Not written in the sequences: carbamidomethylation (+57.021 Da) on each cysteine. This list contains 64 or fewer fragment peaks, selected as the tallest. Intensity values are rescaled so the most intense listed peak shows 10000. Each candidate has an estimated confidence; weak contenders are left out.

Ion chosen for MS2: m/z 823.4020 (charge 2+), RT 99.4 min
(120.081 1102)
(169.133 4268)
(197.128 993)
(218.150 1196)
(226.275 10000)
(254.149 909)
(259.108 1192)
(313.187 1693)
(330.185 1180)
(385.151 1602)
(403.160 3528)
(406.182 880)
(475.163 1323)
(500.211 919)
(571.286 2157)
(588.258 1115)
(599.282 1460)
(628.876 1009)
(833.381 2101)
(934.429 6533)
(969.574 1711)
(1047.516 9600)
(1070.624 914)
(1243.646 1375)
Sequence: [-17.0265]-QFSGPVLTDEEIEAK 99%
Elemental formula: C73H112N16O27
Calculated mass: 1644.7883 Da
Mass error: +0.7 ppm
Share of listed intensity explained: 69%
Backbone bonds with an ion: 7 of 14
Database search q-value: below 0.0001
Protein match: Uncharacterized protein (CHLRE_06g251000v5, A8HYQ6)
Species: Chlamydomonas reinhardtii
Neutral mass: 1644.789 Da
Residues whose order the peaks leave open: Q1-F2, S3-G4, D9-E13, A14-K15
Peak annotations: y2 (218.15); y7 (833.38); y8 (934.43); y9 (1047.52); y11 (1243.65); b2 (259.11); b4 (403.16); b5 (500.21); b6 (599.28); b4-H2O (385.15); a6 (571.29); internal-PV-CO (169.13); internal-PV (197.13); internal-GPV (254.15); internal-TDEE (475.16); Imm-F (120.08)

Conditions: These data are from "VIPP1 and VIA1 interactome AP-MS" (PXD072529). The study covers Synechocystis sp. PCC 6803 and Chlamydomonas reinhardtii. Digestion enzyme: trypsin. Fragmentation by HCD.